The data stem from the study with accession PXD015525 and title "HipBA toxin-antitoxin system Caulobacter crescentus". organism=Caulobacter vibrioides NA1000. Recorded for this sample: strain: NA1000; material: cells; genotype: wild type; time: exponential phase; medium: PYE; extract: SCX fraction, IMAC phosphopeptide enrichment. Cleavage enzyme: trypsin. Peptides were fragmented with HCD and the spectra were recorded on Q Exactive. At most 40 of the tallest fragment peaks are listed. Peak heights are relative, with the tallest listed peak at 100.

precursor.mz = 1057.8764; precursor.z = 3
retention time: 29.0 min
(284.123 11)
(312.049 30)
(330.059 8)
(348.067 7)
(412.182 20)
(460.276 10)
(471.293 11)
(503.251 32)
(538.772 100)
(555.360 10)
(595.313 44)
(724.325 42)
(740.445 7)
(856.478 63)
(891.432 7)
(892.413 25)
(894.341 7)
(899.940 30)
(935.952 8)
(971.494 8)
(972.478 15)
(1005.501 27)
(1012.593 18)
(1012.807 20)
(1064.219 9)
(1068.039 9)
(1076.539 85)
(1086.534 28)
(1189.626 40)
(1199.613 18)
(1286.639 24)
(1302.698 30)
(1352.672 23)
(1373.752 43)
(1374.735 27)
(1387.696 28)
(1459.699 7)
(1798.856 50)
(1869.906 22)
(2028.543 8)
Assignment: VATHDAEPALALIAPDAQTSLDDPEAVEALK (90%)
Formula: C138H223N35O50 | Calculated mass: 3170.5983 Da | Matched intensity: 78% | Source protein: Uncharacterized protein (CCNA_01201, A0A0H3C8W1) | Position in protein: 48-78 | Protein's organism: Caulobacter vibrioides | Measured neutral mass: 3170.607 Da
Fragment ions: y4 (460.276), y8 (856.478), y9 +D (971.494), y10 +D (1086.534), y11 +L (1199.613), y12 +S (1286.639), y13 +T (1387.696), y17 (1798.856), y17^2 (899.940), y18 +A (1869.906), b7 (724.325), b9 +PA (892.413), b10 +L (1005.501), b10^2 (503.251), b11 +A (1076.539), b11^2 (538.772), b12 +L (1189.626), b12^2 (595.313), b13 +I (1302.698), b14 +A (1373.752), y17-17^2 (891.432), int APD (284.123), int PDAQ (412.182)